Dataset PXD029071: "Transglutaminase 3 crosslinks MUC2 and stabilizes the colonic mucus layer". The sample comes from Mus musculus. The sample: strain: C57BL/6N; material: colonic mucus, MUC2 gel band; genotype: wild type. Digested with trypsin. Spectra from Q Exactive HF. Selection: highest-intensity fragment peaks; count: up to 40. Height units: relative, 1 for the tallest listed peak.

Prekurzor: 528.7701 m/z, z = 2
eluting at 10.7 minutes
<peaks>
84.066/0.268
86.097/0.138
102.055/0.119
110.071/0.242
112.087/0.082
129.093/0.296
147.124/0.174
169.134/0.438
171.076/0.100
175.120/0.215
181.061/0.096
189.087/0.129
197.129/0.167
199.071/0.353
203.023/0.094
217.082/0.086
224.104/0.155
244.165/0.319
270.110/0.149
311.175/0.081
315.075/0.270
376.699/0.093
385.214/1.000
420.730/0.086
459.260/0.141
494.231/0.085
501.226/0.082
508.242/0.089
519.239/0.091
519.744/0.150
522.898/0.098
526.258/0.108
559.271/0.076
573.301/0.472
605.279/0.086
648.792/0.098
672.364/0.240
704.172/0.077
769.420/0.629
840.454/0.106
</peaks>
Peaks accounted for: 102.055 a1, 169.134 internal-PV-CO, 189.087 a2, 197.129 internal-PV, 199.071 b2-H2O, 217.082 b2, 244.165 y2, 270.110 b3-H2O, 376.699 y7-NH3++, 385.214 y7++, 420.730 y8++, 459.260 y4, 526.258 internal-PVNSQ, 573.301 y5, 672.364 y6, 769.420 y7, 840.454 y8
Hits:
1. ESAPVNSQPK 0.99
Modified residues: none | Calculated mass: 1055.5247 Da | Precursor error: +0.9 ppm | Intensity explained: 60% | Species: Mus musculus | Observed mass: 1055.526 Da | Stretches of unproven order: E1-S2, S7-Q8, P9-K10